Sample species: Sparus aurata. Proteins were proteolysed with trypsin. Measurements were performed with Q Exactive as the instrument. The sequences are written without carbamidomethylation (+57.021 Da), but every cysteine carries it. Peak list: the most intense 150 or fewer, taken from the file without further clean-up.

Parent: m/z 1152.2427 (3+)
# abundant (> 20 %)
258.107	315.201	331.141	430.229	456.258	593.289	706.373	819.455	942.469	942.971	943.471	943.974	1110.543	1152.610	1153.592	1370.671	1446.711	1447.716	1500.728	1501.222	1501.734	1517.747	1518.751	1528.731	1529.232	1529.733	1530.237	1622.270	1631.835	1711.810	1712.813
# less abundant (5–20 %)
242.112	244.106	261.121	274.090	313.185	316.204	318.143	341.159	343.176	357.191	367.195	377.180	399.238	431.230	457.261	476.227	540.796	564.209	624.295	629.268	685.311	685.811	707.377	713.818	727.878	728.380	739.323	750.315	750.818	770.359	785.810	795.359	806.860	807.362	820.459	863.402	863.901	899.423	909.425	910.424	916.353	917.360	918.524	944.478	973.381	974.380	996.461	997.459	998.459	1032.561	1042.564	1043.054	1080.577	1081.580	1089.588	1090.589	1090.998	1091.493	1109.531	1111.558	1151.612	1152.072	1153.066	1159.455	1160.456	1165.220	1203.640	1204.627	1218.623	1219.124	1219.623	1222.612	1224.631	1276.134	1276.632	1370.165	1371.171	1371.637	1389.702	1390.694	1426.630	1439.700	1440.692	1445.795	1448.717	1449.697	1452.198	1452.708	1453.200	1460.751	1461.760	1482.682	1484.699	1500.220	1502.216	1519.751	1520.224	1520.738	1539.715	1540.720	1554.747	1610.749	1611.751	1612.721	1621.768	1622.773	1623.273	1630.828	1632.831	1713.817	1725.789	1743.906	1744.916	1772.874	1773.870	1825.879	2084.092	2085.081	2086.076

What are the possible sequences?
LVWGPYGMDSGAHPSGVLIAGGENGNVILYDPAK - 0.99

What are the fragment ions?
315.20,y(3)
1529.23,y(31)(2+) 13C
1446.71,y(14)
456.26,b(4)
1529.73,y(31)(2+) 13C2
1517.75,y(15)
1518.75,y(15) 13C
1500.73,y(15)-17
1447.72,y(14) 13C
706.37,y(6)
430.23,y(4)
593.29,y(5)
1501.73,y(15)-17 13C
819.46,y(7)
1528.73,y(31)(2+)
1622.27,y(32)(2+) 13C
1530.24,y(31)(2+) 13C3
1370.67,y(28)(2+) 13C
1631.84,y(16) 13C
1519.75,y(15) 13C2
1089.59,y(10)
2085.08,y(21) 13C
1390.69,y(13) 13C
1203.64,y(11)
2084.09,y(21)
1371.17,y(28)(2+) 13C2
1622.77,y(32)(2+) 13C2
244.11,WG internal
1500.22,y(30)(2+)
1630.83,y(16)
1623.27,y(32)(2+) 13C3
316.20,y(3) 13C
707.38,y(6) 13C
1389.70,y(13)
1219.12,y(25)(2+) 13C
806.86,b(16)(2+)
820.46,y(7) 13C
1370.17,y(28)(2+)
807.36,b(16)(2+) 13C
2086.08,y(21) 13C2
1276.63,y(26)(2+) 13C
1743.91,y(17)
1448.72,y(14) 13C2
1218.62,y(25)(2+)
1219.62,y(25)(2+) 13C2
1621.77,y(32)(2+)
1632.83,y(16) 13C2
1520.74,y(31)-17(2+) 13C
457.26,b(4) 13C
1090.59,y(10) 13C
318.14,GPY internal
1744.92,y(17) 13C
1612.72,b(16)
261.12,PY internal
1032.56,y(9)
564.21,PYGMD internal
431.23,y(4) 13C
918.52,y(8)
1610.75,b(32)-17(2+)
242.11,PSG internal
399.24,b(3)
1520.22,y(31)-17(2+)
343.18,VWG internal
341.16,WGP internal
1276.13,y(26)(2+)

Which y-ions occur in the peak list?
y3, y4, y5, y6, y7, y8, y9, y10, y11, y13, y14, y15, y16, y17, y21, y25, y26, y28, y30, y31 and y32.

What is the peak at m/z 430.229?
The peak at m/z 430.229 belongs to y(4), i.e. the last 4 residues (DPAK), charge 1+.

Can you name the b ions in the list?
b3, b4 and b16.